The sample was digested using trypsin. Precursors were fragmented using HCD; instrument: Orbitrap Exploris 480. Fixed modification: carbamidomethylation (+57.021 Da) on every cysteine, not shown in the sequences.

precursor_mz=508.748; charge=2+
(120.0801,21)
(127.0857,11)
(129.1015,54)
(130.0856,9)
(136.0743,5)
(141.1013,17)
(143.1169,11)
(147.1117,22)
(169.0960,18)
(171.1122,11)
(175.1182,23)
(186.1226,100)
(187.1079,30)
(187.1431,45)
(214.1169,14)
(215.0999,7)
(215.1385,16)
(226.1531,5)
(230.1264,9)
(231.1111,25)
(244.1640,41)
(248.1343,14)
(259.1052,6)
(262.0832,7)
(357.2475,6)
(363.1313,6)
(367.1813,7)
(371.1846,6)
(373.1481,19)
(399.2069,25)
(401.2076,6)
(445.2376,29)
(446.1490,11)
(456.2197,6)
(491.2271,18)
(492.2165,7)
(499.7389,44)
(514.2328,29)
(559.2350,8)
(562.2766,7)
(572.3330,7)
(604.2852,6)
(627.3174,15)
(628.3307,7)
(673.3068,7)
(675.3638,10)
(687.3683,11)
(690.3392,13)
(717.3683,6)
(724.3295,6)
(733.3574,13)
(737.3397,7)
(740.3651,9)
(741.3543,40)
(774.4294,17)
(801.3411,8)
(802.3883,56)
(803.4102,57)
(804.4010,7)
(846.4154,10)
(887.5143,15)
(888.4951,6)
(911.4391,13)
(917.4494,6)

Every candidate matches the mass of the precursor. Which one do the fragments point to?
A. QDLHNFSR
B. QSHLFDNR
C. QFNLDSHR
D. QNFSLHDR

Option C. Matched b and y fragment ions: 1 for A, 2 for B, 6 for C and 2 for D.

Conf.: secure
Marked peaks:
y1 +R	175.1182
y3 +SH	399.2069
y4 +D	514.2328
y5 +L	627.3174
y6 +N	741.3543
y6^2+	371.1846
y6-17	724.3295
b2-17	259.1052
b3-17	373.1481
a2	248.1343
parent-18^2+	499.7389
Imm-F	120.0801